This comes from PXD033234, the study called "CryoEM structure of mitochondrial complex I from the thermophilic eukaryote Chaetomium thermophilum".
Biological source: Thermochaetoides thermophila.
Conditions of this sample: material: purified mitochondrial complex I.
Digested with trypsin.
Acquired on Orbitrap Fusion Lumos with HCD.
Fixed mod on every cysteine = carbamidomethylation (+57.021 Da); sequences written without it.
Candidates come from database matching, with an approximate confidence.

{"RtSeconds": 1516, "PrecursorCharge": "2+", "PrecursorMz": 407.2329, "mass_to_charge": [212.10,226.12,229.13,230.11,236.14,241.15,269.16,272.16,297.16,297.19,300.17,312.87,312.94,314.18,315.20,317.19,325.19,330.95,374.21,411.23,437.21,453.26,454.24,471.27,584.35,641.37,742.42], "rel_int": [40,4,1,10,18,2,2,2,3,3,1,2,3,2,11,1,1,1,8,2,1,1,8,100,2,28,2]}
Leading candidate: ATGLPGAAR
Match confidence: 99%
Runners-up: none in contention
Elemental formula: C34H60N12O11
Calculated monoisotopic mass: 812.4505 Da
Precursor error: +1.0 ppm
Share of listed intensity explained: 88%
Backbone bonds with an ion: 6 of 8
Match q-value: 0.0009
Source protein: NADH-ubiquinone oxidoreductase 78 kDa subunit, mitochondrial (CTHT_0005960, G0RYA1)
Location: 619-627
Species: Chaetomium thermophilum
Observed mass: 812.451 Da
Order not shown by the fragments: A7-R9
Assignments: 317.19 is y3; 374.21 is y4; 471.27 is y5; 236.14 is y5++; 584.35 is y6; 641.37 is y7; 742.42 is y8; 230.11 is b3; 229.13 is y2-NH3; 300.17 is y3-NH3; 454.24 is y5-NH3; 212.10 is b3-H2O; 325.19 is b4-H2O; 226.12 is internal PGA; 272.16 is internal TGL; 297.16 is internal PGAA